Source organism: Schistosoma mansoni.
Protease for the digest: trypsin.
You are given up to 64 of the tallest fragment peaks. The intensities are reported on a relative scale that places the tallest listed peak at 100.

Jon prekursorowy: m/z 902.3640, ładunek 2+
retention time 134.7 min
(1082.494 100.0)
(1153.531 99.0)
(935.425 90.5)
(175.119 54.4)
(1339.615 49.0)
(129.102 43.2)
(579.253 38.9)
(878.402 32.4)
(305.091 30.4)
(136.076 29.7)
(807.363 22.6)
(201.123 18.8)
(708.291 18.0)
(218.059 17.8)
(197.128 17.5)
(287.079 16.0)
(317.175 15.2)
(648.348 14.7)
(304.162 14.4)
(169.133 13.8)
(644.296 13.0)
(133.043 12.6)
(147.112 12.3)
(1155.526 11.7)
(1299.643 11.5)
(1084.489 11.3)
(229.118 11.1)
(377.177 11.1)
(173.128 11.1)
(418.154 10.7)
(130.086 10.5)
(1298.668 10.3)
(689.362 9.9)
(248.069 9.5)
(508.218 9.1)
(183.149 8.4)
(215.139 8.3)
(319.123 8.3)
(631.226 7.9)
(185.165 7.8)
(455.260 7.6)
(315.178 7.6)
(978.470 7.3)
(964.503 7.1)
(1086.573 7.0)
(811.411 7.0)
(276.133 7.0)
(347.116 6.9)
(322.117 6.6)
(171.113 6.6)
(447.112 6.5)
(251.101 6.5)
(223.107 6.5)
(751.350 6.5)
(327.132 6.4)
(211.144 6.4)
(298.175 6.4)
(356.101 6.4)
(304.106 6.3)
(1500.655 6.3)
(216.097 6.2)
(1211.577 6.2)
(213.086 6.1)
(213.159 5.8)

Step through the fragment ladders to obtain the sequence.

With m/z 902.3640 and charge 2+, the precursor has a neutral mass of 1802.713 Da.

y series read C-terminus first; origin at water plus a proton (19.018):
y1 175.119: +156.101 = R
y3 377.177: +202.058 = a gap consistent with A + M, or D + S
y4 508.218: +131.041 = M
y5 579.253: +71.035 = A
y6 708.291: +129.038 = E
y7 807.363: +99.072 = V
y8 878.402: +71.039 = A
y9 935.425: +57.023 = G
y10 1082.494: +147.069 = F
y11 1153.531: +71.037 = A
y12 1339.615: +186.084 = W
From the final y ion to the full peptide (MH+): 464.11 = a stretch that the mass alone does not identify

b ions: N-terminus first, starting mass one proton (1.007):
b2 218.059: +217.052 = a gap consistent with C(+57.02) + G
b3 305.091: +87.032 = S

b 305.091 plus y 1339.615 differs from the neutral mass plus two protons by 160.02 = C(+57.02)

Combined: [gap 217.052]SC(cam)WAFGAVEAM[gap 202.058]R. These steps give only the mass of each gap.

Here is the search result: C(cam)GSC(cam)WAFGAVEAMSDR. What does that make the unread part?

217.052: C(cam)G, 217.052 by calculation
202.058: SD, 202.059 by calculation
Its calculated mass is 1802.717 Da, and the precursor gives 1802.713.

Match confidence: 0.99
Matched peaks: {"133.04": "a1", "171.11": "internal AV", "175.12": "y1", "201.12": "internal VE-28", "218.06": "b2", "229.12": "internal VE", "248.07": "internal SC(cam)", "276.13": "internal AFG", "287.08": "b3-18", "305.09": "b3", "319.12": "internal C(cam)W-28", "347.12": "internal C(cam)W", "377.18": "y3", "418.15": "internal C(cam)WA", "447.11": "b4-18", "508.22": "y4", "579.25": "y5", "708.29": "y6", "807.36": "y7", "878.40": "y8", "935.43": "y9", "1082.49": "y10", "1153.53": "y11", "1339.62": "y12"}